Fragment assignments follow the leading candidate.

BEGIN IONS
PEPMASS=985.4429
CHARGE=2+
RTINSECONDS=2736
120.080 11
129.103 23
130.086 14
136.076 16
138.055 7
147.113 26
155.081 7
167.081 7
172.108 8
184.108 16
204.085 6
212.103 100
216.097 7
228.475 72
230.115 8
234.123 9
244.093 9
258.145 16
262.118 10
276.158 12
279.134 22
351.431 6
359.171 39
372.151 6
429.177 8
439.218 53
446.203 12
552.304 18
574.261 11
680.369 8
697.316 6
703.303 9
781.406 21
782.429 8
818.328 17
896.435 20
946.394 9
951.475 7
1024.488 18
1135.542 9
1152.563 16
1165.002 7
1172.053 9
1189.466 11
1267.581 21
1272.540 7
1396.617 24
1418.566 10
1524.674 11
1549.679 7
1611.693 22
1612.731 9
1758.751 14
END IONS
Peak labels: {"147.11": "y1", "276.16": "y2", "439.22": "y3", "552.30": "y4", "680.37": "y5", "781.41": "y6", "896.44": "y7", "1024.49": "y8", "1152.56": "y9", "1267.58": "y10", "1396.62": "y11", "1524.67": "y12", "1611.69": "y13", "1758.75": "y14", "212.10": "b2", "359.17": "b3", "446.20": "b4", "574.26": "b5", "703.30": "b6", "818.33": "b7", "946.39": "b8", "1189.47": "b10", "1418.57": "b12", "129.10": "y1-H2O", "130.09": "y1-NH3", "258.15": "y2-H2O", "1135.54": "y9-NH3", "429.18": "b4-NH3", "184.11": "a2", "216.10": "int(SQ)", "230.12": "int(TQ)", "234.12": "int(NF-CO)", "244.09": "int(DQ)", "262.12": "int(NF)", "372.15": "int(DQQ)", "120.08": "immonium F", "136.08": "immonium Y"}
Possible sequences:
- PNFSQEDQQDTQIYEK [high, 99%]
Formula: C84H124N22O33
Precursor error: +0.6 ppm
Intensity explained: 77%
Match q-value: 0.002
Protein's organism: Homo sapiens
Neutral mass: 1968.871 Da

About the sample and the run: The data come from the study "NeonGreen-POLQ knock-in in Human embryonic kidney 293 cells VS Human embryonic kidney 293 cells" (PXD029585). The biological material was derived from Homo sapiens. Conditions of this sample: strain: HEK-293T; material: nuclear extract; extract: mNeonGreen-Trap immunoprecipitation. Proteins were proteolysed with trypsin. The peptide ions were fragmented by HCD; the mass spectrometer was Orbitrap Exploris 480.